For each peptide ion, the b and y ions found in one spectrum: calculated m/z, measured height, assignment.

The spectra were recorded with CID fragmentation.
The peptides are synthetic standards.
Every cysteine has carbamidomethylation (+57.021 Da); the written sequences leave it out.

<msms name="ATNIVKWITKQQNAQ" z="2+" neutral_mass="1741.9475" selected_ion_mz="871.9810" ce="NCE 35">
<mz_array>287.14 332.16 400.22 407.23 409.21 460.22 499.29 514.30 578.35 588.27 622.84 627.38 642.38 672.38 706.41 716.37 728.92 763.43 785.94 798.95 813.46 817.42 836.46 926.55 930.50 1027.59 1116.58 1155.69 1244.67 1283.75 1343.74 1411.81 1456.83 1525.85 1570.87 1596.89</mz_array>
<intensity_array>0.10 0.03 0.29 0.01 0.01 0.07 0.35 0.01 0.01 0.15 0.05 0.06 0.02 0.10 0.09 0.39 0.05 0.37 0.20 0.43 0.44 0.93 0.05 0.79 0.52 0.39 1.00 0.33 0.55 0.18 0.24 0.16 0.01 0.01 0.01 0.02</intensity_array>
<assignment>"b3" "y3" "b4" "b7++" "y7++" "y4" "b5" "b9++" "b10++" "y5" "y10++" "b6" "b11++" "y11++" "b12++" "y6" "y12++" "b13++" "y13++" "b14++" "b7" "y7" "y14++" "b8" "y8" "b9" "y9" "b10" "y10" "b11" "y11" "b12" "y12" "b13" "y13" "b14"</assignment>
</msms>

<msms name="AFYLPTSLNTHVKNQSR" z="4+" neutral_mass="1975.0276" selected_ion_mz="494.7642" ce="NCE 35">
<mz_array>175.12 211.45 219.11 244.48 252.63 262.15 290.16 316.68 323.85 361.86 366.21 382.18 390.21 399.55 428.57 434.74 462.25 485.26 491.60 494.60 504.25 529.62 532.29 542.29 572.30 592.31 598.83 623.32 632.35 635.67 642.34 692.87 693.36 731.42 736.90 741.39 780.39 793.92 797.94 857.95 868.47 879.47 969.52 1083.57</mz_array>
<intensity_array>0.01 0.01 0.36 0.01 0.01 0.01 0.01 0.01 0.01 0.02 0.04 0.52 0.01 0.03 0.06 0.02 0.05 0.04 0.01 0.01 0.04 0.01 1.00 0.14 0.01 0.04 0.12 0.01 0.08 0.09 0.99 0.61 0.61 0.03 0.01 0.84 0.01 0.01 0.01 0.01 0.01 0.01 0.01 0.01</intensity_array>
<assignment>"y1" "y5+++" "b2" "y6+++" "y4++" "y2" "y7+++" "y5++" "y8+++" "y9+++" "y6++" "b3" "y3" "y10+++" "y11+++" "y7++" "y12+++" "y8++" "b13+++" "y13+++" "y4" "b14+++" "y14+++" "y9++" "b15+++" "b5" "y10++" "b11++" "y5" "y16+++" "y11++" "y12++" "b6" "y6" "b13++" "y13++" "b7" "b14++" "y14++" "b15++" "y7" "y15++" "y8" "y9"</assignment>
</msms>

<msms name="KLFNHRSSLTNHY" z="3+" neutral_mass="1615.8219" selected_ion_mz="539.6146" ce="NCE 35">
<mz_array>160.07 182.08 195.13 217.10 242.19 252.15 319.14 324.16 389.25 398.73 411.19 433.18 442.25 485.76 489.24 503.30 534.23 542.31 557.77 592.83 614.79 640.36 647.31 649.85 688.33 718.38 734.35 744.87 796.46 821.38 883.49 970.52 977.48 1083.61 1114.54 1184.65 1228.58 1298.70</mz_array>
<intensity_array>0.01 0.08 0.01 0.01 0.02 0.01 0.04 0.01 0.01 0.05 0.01 0.05 0.03 0.35 0.03 0.02 0.02 0.01 0.05 0.04 0.09 0.07 0.01 0.29 0.30 1.00 0.01 0.82 0.01 0.02 0.01 0.01 0.01 0.01 0.01 0.01 0.01 0.01</intensity_array>
<assignment>"y2++" "y1" "b3++" "y3++" "b2" "b4++" "y2" "y5++" "b3" "b6++" "y7++" "y3" "b7++" "b8++" "y8++" "b4" "y4" "b9++" "y9++" "b10++" "y10++" "b5" "y5" "b11++" "y11++" "b12++" "y6" "y12++" "b6" "y7" "b7" "b8" "y8" "b9" "y9" "b10" "y10" "b11"</assignment>
</msms>

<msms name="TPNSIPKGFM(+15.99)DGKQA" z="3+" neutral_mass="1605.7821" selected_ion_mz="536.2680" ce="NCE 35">
<mz_array>199.11 202.12 218.11 313.15 333.15 346.21 398.22 400.18 403.23 406.68 471.76 499.24 513.27 518.26 545.27 547.77 602.79 604.31 610.32 631.30 647.83 665.29 695.35 704.85 738.41 753.37 759.37 795.44 812.36 869.38 942.50 997.48 1089.54 1094.53 1204.57 1261.59</mz_array>
<intensity_array>0.14 0.02 0.07 0.02 0.02 0.02 0.06 0.24 0.12 0.05 0.16 0.08 0.38 0.77 0.03 0.57 0.08 0.23 0.02 0.04 0.52 0.05 0.56 1.00 0.07 0.09 0.12 0.03 0.04 0.05 0.02 0.01 0.01 0.06 0.01 0.01</intensity_array>
<assignment>"b2" "y4++" "y2" "b3" "y6++" "y3" "b8++" "b4" "y4" "y7++" "b9++" "y9++" "b5" "y5" "b10++" "y10++" "b11++" "y11++" "b6" "b12++" "y12++" "y6" "b13++" "y13++" "b7" "y14++" "b14++" "b8" "y7" "y8" "b9" "y9" "b10" "y10" "b11" "b12"</assignment>
</msms>

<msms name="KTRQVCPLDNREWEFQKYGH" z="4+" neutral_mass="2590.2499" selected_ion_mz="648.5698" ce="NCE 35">
<mz_array>193.63 205.13 211.44 213.10 230.15 252.63 257.66 258.47 303.48 307.19 316.66 328.52 365.51 376.16 386.25 387.21 390.20 404.88 408.52 435.73 454.72 460.55 492.28 498.57 499.92 504.26 514.31 547.76 549.79 561.95 574.61 604.97 606.96 612.28 613.38 632.32 653.99 660.30 690.33 693.32 696.67 739.37 747.35 749.38 773.41 779.38 788.04 793.73 804.86 812.73 821.73 842.42 861.41 870.46 906.94 908.43 909.93 980.48 983.55 989.95 1039.48 1044.51 1094.51 1098.57 1103.51 1108.56 1181.56 1212.62 1218.60 1223.55 1368.72 1379.65 1493.69 1608.72 1978.89</mz_array>
<intensity_array>0.01 0.01 0.01 0.03 0.01 0.01 0.01 0.01 0.01 0.04 0.01 0.01 0.03 0.06 0.02 0.17 0.05 0.01 0.01 0.02 0.01 0.01 0.05 0.18 0.03 0.08 0.02 0.02 0.16 0.03 0.01 0.10 0.29 0.02 0.06 0.09 0.04 0.04 0.02 0.01 0.05 0.08 0.54 0.05 0.03 0.12 0.11 0.07 0.32 0.16 0.59 0.08 0.10 0.01 0.19 0.13 1.00 0.08 0.01 0.08 0.01 0.13 0.02 0.05 0.01 0.02 0.01 0.01 0.01 0.01 0.01 0.01 0.01 0.01 0.01</intensity_array>
<assignment>"b3++" "b5+++" "y5+++" "y2" "b2" "y4++" "b4++" "b6+++" "y7+++" "b5++" "y5++" "b8+++" "y8+++" "y3" "b3" "b6++" "y6++" "b10+++" "y9+++" "b7++" "y7++" "y10+++" "b8++" "y11+++" "b12+++" "y4" "b4" "y8++" "b9++" "b13+++" "y13+++" "b14+++" "y14+++" "y9++" "b5" "y5" "b15+++" "y15+++" "y10++" "y16+++" "b16+++" "b17+++" "y11++" "b12++" "b6" "y6" "y18+++" "b18+++" "y12++" "b19+++" "y19+++" "b13++" "y13++" "b7" "b14++" "y7" "y14++" "b15++" "b8" "y15++" "y16++" "b16++" "y8" "b9" "y17++" "b17++" "y18++" "b10" "b19++" "y9" "b11" "y10" "y11" "y12" "y15"</assignment>
</msms>